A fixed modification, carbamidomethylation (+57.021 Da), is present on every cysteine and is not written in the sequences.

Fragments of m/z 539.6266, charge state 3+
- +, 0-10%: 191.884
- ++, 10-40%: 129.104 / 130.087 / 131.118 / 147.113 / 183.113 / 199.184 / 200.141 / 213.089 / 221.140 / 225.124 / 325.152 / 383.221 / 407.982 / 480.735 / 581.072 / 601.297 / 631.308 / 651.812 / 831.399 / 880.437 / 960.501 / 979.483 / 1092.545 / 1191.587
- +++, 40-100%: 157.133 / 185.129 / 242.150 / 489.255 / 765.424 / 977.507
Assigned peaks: 147.11 (y1), 765.42 (y6), 383.22 (y6^2+), 880.44 (y7), 977.51 (y8), 489.26 (y8^2+), 1092.55 (y9), 1191.59 (y10), 185.13 (b2), 129.10 (y1-H2O), 130.09 (y1-NH3), 480.74 (y8-NH3^2+), 651.81 (y11-NH3^2+), 157.13 (a2), 213.09 (int. DP), 242.15 (int. LQ)
First choice: ALLQVDPDFRDSLK (prob. 99%)
Modifications: none
Chemical formula: C72H117N19O23
Mass error: +0.6 ppm
Explained intensity: 73%
Bonds covered: 7 of 13
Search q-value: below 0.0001
Protein match: Small ribosomal subunit protein uS9 (rpsI, Q04MF5)
Protein positions: 86-99
Organism: Streptococcus pneumoniae
Observed mass: 1615.858 Da

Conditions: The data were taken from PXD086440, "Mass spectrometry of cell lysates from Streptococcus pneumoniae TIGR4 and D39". Species in the dataset: Streptococcus pneumoniae TIGR4 and Streptococcus pneumoniae D39. enzyme=trypsin. Instrument of acquisition: Q Exactive HF.